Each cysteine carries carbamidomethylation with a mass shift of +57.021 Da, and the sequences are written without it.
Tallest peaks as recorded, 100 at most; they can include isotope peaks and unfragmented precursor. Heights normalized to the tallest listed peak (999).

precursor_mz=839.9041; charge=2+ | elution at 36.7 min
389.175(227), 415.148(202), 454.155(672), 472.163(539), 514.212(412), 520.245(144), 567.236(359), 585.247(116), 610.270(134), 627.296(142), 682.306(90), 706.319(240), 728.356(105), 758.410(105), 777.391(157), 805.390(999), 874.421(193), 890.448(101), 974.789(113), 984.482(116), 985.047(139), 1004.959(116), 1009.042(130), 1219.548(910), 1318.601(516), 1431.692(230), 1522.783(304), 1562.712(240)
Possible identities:
#1 FDEKWVPDSDVITQ: probable
Chemical formula: C76H111N17O26
Share of listed intensity explained: 46%
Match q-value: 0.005
Observed mass: 1677.794 Da
Fragment annotation: y8 874.421; b4 520.245; b5 706.319; b6 805.390; b10 1219.548; b10(2+) 610.270; b11 1318.601; b12 1431.692; internal-PDSD 415.148

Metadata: This sample is of Arabidopsis thaliana origin. The sample: strain: Col-0; time: 2.5 weeks growth; medium: soil, 16 hour photoperiod. Proteins were cut into peptides with trypsin. MS used: Q Exactive.